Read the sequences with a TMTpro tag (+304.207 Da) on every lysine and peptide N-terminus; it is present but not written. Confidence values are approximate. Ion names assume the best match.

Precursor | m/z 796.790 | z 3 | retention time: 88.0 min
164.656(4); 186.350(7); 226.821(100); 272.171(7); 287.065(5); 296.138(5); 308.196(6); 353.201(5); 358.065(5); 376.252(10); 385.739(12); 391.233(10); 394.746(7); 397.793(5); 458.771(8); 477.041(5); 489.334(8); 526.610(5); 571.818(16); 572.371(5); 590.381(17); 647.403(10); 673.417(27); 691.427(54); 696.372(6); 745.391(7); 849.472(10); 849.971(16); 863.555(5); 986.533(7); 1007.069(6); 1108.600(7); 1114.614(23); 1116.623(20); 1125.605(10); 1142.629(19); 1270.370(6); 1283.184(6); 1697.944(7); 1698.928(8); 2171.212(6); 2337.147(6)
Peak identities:
* 272.17 = y2
* 458.77 = y7^2
* 1142.63 = y9
* 571.82 = y9^2
* 1697.94 = y14
* 849.47 = y14^2
* 1007.07 = y17^2
* 376.25 = b1
* 489.33 = b2
* 590.38 = b3
* 691.43 = b4
* 1125.61 = y9-NH3
* 572.37 = b3-H2O
* 673.42 = b4-H2O
* 308.20 = internal PPL
* 849.97 = y14^2 isotope
Proposed sequence: ALTTPPLTFPEFEVLRPR
Estimated confidence: fairly confident
Formula: C106[13C]7H179N25[15N]2O29 | Monoisotopic mass: 2387.3538 Da | Bonds covered: 7 of 17 | Precursor neutral mass: 2387.348 Da | Stretches of unproven order: P5-F9, P10-E11, F12-R16, P17-R18

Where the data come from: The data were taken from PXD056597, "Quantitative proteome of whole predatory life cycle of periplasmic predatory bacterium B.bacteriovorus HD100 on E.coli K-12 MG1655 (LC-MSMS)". The sample under study is from Bdellovibrio bacteriovorus HD100. The sample: strain: HD100 and K-12 MG1655; material: cell pellet; genotype: wild type; medium: Ca/HEPES buffer. The sample was digested using trypsin. Instrument for these spectra: Orbitrap Fusion Lumos.